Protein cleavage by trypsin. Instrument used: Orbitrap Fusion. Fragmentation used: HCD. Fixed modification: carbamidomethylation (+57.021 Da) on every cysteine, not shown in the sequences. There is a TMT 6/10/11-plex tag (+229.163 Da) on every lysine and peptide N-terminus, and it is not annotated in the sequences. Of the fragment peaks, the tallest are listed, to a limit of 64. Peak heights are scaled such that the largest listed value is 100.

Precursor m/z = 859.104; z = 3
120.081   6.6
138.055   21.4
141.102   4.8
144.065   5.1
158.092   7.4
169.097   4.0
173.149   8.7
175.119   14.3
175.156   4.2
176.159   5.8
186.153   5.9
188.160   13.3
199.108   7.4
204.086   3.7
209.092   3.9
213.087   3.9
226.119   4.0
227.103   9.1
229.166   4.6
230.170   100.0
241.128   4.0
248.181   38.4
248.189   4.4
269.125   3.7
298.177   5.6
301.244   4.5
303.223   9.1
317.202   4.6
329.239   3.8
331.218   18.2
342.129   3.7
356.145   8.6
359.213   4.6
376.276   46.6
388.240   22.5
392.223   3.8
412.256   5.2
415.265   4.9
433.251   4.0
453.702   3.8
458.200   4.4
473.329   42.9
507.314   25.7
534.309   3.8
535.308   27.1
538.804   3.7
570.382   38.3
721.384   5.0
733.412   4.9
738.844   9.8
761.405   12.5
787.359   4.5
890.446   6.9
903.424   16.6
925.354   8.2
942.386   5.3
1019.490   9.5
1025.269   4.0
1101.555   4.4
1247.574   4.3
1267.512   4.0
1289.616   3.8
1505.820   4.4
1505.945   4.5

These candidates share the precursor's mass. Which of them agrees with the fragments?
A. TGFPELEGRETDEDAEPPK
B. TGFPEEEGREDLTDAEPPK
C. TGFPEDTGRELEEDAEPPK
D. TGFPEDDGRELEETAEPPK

TGFPEEEGREDLTDAEPPK, candidate B. b and y ions matched to peaks: 8 for A, 11 for B, 8 for C and 8 for D.

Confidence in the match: 99%
Fragment matches: 120.08 = Imm-F, 199.11 = internal-PE-28, 209.09 = internal-PE-18, 227.10 = internal-PE, 230.17 = tag ion, 303.22 = a1, 331.22 = b1, 356.15 = internal-PEE, 376.28 = y1, 388.24 = b2, 458.20 = internal-GRED, 473.33 = y2, 507.31 = a3, 535.31 = b3, 570.38 = y3, 733.41 = a5, 738.84 = b11^2, 761.41 = b5, 890.45 = b6, 903.42 = b14^2, 1019.49 = b7